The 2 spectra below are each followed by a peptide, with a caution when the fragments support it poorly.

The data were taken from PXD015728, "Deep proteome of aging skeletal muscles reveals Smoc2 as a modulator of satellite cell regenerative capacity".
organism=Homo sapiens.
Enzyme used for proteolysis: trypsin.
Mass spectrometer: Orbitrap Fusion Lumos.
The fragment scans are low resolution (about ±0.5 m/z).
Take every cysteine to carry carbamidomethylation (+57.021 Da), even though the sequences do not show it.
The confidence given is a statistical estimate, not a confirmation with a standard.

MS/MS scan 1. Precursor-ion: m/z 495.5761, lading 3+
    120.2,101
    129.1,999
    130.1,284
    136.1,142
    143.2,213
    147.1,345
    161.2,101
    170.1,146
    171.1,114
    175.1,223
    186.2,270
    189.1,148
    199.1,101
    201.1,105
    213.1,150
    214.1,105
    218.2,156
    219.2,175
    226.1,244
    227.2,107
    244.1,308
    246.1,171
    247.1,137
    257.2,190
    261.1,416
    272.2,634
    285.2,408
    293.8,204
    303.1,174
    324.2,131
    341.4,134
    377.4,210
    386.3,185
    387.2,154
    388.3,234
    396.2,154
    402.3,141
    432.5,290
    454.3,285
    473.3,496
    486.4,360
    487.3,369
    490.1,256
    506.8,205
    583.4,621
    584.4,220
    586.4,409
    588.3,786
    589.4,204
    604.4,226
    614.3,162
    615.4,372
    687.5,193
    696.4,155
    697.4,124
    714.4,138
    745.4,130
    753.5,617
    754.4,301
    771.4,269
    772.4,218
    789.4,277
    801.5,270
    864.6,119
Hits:
#1 HFEANN[Deamidated]GKLPDNK	0.80
#2 HFEAN[Deamidated]NGKLPDNK	0.15
Too few site-determining ions to place the modification firmly.
What each peak is, assuming the first:
imm. F: 120.2
y1-H2O: 129.1
b2^2: 143.2
y1: 147.1
y2-NH3: 244.1
a2: 257.2
y2: 261.1
b2: 285.2
y5^2: 293.8
b7-H2O^2 or y7-H2O^2: 377.4
b3-H2O: 396.2
y4: 473.3
b9^2: 506.8
y5: 586.4
b6 or y6: 714.4
y7 or b7: 771.4

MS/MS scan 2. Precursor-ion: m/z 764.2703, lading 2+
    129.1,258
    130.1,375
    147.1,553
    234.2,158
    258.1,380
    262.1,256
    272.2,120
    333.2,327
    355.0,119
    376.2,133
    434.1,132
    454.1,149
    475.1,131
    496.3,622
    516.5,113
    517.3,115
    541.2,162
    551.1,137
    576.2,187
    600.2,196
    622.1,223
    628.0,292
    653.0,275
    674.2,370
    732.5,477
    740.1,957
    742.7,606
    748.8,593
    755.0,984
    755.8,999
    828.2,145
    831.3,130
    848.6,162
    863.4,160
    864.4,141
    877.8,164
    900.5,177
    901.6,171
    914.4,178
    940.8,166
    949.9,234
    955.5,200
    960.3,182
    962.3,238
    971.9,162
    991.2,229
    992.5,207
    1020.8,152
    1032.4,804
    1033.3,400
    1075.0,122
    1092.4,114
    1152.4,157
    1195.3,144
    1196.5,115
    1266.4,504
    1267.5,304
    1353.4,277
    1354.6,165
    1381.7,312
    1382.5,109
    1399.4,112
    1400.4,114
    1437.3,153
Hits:
#1 TCNCETEDYGEK, carrying a sodium ion in place of a proton (+21.982 Da) at an undetermined site	0.90
What each peak is:
y1-H2O: 129.1
y1-NH3: 130.1
y1: 147.1
a2: 234.2
y2-H2O: 258.1
b2: 262.1
y3: 333.2
b3: 376.2
y4: 496.3
precursor-H2O^2: 755.0
y8: 992.5
b8: 1032.4
b8+i: 1033.3
y9: 1152.4
b9: 1195.3
y10: 1266.4
y10+i: 1267.5
a11: 1353.4